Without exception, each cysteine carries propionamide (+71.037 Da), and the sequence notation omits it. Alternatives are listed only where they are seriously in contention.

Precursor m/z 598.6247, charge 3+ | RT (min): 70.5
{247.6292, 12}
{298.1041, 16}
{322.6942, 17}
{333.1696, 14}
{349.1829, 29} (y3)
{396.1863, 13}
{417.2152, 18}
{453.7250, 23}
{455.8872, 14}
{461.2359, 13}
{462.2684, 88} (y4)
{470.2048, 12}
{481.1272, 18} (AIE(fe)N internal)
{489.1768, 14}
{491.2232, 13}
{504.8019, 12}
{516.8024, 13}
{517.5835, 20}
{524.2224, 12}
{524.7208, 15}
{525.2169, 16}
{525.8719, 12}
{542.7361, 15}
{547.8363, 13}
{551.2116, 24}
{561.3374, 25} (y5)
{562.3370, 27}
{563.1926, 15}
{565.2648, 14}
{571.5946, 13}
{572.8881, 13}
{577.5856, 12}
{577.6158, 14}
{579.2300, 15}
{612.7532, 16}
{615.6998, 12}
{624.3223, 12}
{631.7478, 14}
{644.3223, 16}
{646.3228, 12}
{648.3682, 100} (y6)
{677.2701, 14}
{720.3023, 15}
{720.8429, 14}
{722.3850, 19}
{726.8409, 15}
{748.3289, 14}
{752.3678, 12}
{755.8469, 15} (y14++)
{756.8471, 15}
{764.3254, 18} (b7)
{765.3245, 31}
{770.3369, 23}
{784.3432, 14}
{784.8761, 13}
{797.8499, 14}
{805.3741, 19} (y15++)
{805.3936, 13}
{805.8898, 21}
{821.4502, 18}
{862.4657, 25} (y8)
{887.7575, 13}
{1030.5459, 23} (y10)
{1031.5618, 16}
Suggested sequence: AIVAIENPADVSVISSR + an iron(III) ion in place of three protons (+52.911 Da) (site open)
Certainty: 0.90
Also possible: nothing close

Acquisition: Derived from Homo sapiens. Experimental condition: material: cerebral cortex; clinical group: chronic traumatic encephalopathy; extract: sarkosyl-insoluble fraction. Proteolysis was carried out with trypsin. Analysis was carried out on timsTOF Pro.